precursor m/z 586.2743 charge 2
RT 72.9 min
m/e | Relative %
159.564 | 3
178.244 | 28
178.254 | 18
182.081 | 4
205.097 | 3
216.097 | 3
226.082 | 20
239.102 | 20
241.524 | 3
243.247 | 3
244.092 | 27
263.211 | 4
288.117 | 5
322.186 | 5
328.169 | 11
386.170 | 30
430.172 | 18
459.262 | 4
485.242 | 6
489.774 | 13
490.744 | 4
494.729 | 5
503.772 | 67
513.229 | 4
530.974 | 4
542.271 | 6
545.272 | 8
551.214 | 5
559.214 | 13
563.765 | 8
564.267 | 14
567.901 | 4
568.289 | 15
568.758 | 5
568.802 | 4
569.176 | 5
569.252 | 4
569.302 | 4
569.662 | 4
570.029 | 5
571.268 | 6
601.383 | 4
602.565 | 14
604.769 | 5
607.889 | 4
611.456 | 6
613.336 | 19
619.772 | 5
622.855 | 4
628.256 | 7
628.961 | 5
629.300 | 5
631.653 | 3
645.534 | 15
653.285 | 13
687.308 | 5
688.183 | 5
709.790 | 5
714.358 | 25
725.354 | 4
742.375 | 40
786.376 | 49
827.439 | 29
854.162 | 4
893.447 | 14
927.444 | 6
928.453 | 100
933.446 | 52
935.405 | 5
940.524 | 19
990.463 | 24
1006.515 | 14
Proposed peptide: NEWEKVFGY (confidence 0.99)
Modified residues: none; Formula: C56H74N12O16; Theoretical neutral mass: 1170.5346 Da; Precursor mass error: -0.4 ppm; Explained intensity: 47%; Bond coverage: 7 of 8; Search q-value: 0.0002; Protein: Zinc finger protein 606 (ZNF606, Q8WXB4)
Peak assignments: 182.08 [y1]; 205.10 [internal-FG]; 216.10 [a2]; 226.08 [b2-H2O]; 239.10 [y2]; 244.09 [b2]; 386.17 [y3]; 430.17 [b3]; 485.24 [y4]; 559.21 [b4]; 613.34 [y5]; 687.31 [b5]; 725.35 [y6-NH3]; 742.38 [y6]; 786.38 [b6]; 928.45 [y7]; 933.45 [b7]; 990.46 [b8]
Likely also present: MTILQTYFR, charge 2, m/z 586.81; its peaks: 322.19 [y2]; 459.26 [b4]; 714.36 [y5]; 827.44 [y6]; 940.52 [y7]

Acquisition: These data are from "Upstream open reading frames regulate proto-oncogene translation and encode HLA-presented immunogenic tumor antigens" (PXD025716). This sample is of Homo sapiens origin. The sample: material: CD34-enriched hematopoietic progenitor cells from mobilized blood; clinical group: benign (no hematological malignancy); extract: HLA class I peptides (W6/32 immunoaffinity); method: nano-LC-MS/MS, Orbitrap Fusion Lumos, CID, positive. There was no protease digestion in this experiment. The spectra were recorded with CID fragmentation.